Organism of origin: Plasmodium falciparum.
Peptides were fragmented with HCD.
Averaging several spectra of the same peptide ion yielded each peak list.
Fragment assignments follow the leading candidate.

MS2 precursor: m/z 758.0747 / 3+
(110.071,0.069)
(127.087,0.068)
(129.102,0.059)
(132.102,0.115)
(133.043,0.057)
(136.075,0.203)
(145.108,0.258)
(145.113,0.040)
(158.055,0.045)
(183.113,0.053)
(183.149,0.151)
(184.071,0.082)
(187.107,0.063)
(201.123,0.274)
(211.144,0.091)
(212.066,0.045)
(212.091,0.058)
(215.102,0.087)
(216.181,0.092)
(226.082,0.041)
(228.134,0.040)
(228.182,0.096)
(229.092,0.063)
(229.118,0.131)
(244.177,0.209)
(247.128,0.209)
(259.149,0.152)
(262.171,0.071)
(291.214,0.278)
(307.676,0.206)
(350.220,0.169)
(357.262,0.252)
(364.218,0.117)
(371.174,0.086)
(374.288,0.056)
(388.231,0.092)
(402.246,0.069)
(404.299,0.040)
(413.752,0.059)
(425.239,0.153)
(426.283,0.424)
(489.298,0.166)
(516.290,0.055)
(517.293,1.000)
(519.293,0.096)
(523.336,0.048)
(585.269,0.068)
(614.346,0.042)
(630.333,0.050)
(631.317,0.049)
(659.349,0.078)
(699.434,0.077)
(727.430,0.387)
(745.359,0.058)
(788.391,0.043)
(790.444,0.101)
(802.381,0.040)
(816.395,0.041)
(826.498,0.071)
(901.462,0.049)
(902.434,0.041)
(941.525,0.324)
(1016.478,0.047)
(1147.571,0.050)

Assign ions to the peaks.
mz,ion
517.29,b3
727.43,b5
941.53,b7
145.11,whole tag
357.26,b2
244.18,b1
247.13,y2
489.30,a3
425.24,internal PLVD
183.15,internal PL-28
229.12,y2-18
132.10,y1
790.44,y6
216.18,a1
388.23,internal K[iTRAQ4plex]D
211.14,internal PL
215.10,internal VD
371.17,internal IC[Carbamidomethyl]P
699.43,a5
826.50,b6
402.25,internal EK[iTRAQ4plex]
187.11,internal VD-28
229.09,internal NN
133.04,imm. C(cam)
516.29,internal NEK[iTRAQ4plex]
630.33,internal NNEK[iTRAQ4plex]
1147.57,y9
631.32,internal NEK[iTRAQ4plex]D
614.35,b4

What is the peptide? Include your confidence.
[iTRAQ4plex]-VIC[Carbamidomethyl]PLVDLANNEK[iTRAQ4plex]DGVDL (high)

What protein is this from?
Aquaglyceroporin (AQP, Q8II36), residues 241 to 258.

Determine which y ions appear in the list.
y1, y2, y6 and y9.

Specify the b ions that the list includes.
b1, b2, b3, b4, b5, b6 and b7.